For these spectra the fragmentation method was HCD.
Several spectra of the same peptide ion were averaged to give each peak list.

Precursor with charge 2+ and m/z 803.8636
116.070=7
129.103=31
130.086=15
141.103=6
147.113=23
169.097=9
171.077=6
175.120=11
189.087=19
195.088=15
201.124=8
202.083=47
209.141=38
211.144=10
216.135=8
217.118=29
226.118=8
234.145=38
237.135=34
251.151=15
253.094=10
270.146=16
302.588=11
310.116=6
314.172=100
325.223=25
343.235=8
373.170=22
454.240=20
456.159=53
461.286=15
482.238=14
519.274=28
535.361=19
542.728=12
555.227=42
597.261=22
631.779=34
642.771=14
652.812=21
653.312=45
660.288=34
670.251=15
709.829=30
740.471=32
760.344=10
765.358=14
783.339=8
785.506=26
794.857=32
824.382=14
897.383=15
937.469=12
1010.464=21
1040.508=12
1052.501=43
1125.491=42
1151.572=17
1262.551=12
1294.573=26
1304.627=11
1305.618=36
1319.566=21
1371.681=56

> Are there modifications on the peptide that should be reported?
Yes. Modification entry: cysteinylation on C12.

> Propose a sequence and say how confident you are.
1) STVGHDLNLDVC[+119.0041]SK, probability 99%

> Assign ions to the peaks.
129.103 (y1-H2O), 130.086 (y1-NH3), 147.113 (y1), 171.077 (b2-H2O), 189.087 (b2), 195.088 (GH internal), 201.124 (TV internal), 216.135 (y2-H2O), 217.118 (y2-NH3), 234.145 (y2), 253.094 (HD internal), 270.146 (b3-H2O), 310.116 (GHD internal), 454.240 (a5), 456.159 (y3), 482.238 (b5), 555.227 (y4), 597.261 (b6), 631.779 (y10(2+)), 660.288 (y11(2+)), 670.251 (y5), 709.829 (y12(2+)), 760.344 (y13(2+)), 783.339 (y6), 794.857 (precursor-H2O(2+)), 824.382 (b8), 897.383 (y7), 937.469 (b9), 1010.464 (y8), 1052.501 (b10), 1125.491 (y9), 1151.572 (b11), 1262.551 (y10), 1319.566 (y11)

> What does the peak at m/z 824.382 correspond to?
The peak at m/z 824.382 is the ion b8, which here means the first 8 residues (STVGHDLN), charge 1+.